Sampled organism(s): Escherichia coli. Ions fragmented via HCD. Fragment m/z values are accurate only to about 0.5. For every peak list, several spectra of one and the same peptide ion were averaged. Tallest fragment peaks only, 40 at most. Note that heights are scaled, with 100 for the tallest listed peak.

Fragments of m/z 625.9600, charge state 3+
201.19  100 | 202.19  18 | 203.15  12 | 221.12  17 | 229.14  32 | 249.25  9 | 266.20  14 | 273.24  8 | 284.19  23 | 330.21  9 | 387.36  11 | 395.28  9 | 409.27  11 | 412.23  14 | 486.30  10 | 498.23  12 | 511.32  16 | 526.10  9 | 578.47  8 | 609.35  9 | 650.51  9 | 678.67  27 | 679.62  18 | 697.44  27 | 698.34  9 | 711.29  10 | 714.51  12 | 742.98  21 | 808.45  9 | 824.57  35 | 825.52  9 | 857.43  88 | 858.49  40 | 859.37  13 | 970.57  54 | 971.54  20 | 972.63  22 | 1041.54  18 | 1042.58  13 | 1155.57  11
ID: DLYGAGGSNAIC(cam)ADVQHK
How sure: 99%
Formula: C78H122N24O28S | Calculated monoisotopic mass: 1874.8581 Da | Source protein: HTH-type transcriptional regulator RpiR (rpiR, P0ACS7) | Protein positions: 145-162 | Organism: Escherichia coli
Assignments:
201.19: a2
229.14: b2
266.20: y2-H2O
284.19: y2
395.28: y3-NH3
412.23: y3
511.32: y4
578.47: y10^2+
609.35: y5-NH3
650.51: y12^2+
678.67: y13^2+
697.44: y6
698.34: y6 M+1
714.51: y14^2+
742.98: y15^2+
824.57: y16^2+
857.43: y7
858.49: y7 M+1
970.57: y8
971.54: y8 M+1
1041.54: y9
1042.58: y9 M+1
1155.57: y10